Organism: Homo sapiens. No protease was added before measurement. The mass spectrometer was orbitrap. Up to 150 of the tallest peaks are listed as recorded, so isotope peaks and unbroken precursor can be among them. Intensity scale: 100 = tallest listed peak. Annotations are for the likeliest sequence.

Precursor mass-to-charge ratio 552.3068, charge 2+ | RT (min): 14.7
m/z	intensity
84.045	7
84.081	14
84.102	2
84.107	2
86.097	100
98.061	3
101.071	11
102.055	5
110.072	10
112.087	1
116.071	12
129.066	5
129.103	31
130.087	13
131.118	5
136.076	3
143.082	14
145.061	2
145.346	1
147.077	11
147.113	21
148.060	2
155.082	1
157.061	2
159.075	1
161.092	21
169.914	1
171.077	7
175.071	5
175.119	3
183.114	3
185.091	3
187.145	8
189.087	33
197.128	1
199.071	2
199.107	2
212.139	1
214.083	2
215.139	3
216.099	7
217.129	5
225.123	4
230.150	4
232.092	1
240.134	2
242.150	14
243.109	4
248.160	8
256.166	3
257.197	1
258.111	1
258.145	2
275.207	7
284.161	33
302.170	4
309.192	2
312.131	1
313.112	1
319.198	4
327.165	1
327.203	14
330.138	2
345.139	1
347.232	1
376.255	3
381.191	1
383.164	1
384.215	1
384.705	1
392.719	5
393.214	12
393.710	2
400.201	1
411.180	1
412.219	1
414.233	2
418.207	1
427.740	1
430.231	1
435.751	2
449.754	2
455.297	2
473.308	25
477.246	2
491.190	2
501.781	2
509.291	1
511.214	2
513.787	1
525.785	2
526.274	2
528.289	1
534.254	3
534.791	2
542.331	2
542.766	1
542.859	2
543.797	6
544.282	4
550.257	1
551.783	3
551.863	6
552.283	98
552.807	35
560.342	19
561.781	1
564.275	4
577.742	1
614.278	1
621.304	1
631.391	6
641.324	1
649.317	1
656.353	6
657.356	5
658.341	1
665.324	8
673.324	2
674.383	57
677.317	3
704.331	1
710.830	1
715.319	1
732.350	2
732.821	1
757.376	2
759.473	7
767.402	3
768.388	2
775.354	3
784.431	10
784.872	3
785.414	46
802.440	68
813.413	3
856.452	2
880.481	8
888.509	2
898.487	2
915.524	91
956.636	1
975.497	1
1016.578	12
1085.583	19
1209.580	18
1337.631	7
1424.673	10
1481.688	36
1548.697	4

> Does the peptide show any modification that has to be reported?
No, none to report.

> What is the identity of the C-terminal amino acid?
Residue: lysine (K).

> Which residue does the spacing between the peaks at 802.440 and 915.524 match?
The difference is 113.084, which corresponds to leucine or isoleucine (L/I), residue mass 113.084.

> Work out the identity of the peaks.
147.11,y1
275.21,y2
376.26,y3
473.31,y4
560.34,y5
674.38,y6
802.44,y7
915.52,y8
1016.58,y9
189.09,b2
302.17,b3
430.23,b4
129.10,y1-H2O
130.09,y1-NH3
257.20,y2-H2O
455.30,y4-H2O
542.33,y5-H2O
784.43,y7-H2O
785.41,y7-NH3
392.72,y7-H2O++
393.21,y7-NH3++
449.75,y8-NH3++
171.08,b2-H2O
284.16,b3-H2O
412.22,b4-H2O
614.28,b6-NH3
161.09,a2
543.80,precursor-NH3++
185.09,internal SP
187.15,internal TI-CO
197.13,internal TI-H2O
199.11,internal PT
212.14,internal TK-H2O
215.14,internal TI
230.15,internal TK
242.15,internal IQ
243.11,internal QN
309.19,internal PTK-H2O
312.13,internal QNS-H2O
327.20,internal PTK
330.14,internal QNS
414.23,internal SPTK
84.05,imm. Q-NH3
84.08,imm. K-NH3
86.10,imm. L/I
101.07,imm. Q

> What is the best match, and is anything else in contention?
STIQNSPTKK
Match confidence: 0.99
Alternatives: -

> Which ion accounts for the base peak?
m/z 86.097: imm. L/I, the immonium ion of leucine or isoleucine.